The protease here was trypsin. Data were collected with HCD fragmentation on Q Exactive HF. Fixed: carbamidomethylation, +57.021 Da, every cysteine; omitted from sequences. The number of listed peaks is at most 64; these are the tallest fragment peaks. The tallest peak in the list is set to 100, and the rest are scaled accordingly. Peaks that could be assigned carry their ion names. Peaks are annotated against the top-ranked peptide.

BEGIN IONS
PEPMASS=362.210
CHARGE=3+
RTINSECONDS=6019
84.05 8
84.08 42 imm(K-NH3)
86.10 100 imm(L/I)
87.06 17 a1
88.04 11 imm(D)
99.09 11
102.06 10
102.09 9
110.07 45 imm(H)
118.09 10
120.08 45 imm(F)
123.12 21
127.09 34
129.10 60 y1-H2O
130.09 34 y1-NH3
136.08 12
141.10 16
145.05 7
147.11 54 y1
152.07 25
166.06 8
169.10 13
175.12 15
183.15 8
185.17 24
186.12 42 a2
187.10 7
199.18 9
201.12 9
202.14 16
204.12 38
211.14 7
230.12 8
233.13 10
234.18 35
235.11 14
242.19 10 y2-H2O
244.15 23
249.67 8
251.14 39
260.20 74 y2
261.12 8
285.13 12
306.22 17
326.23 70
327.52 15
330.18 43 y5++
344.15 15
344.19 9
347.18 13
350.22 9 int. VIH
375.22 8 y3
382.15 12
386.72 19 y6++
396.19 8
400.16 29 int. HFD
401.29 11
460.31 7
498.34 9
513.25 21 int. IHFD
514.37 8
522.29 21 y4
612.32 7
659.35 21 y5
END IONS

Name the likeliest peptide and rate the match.
  NVVIHFDLK (confident)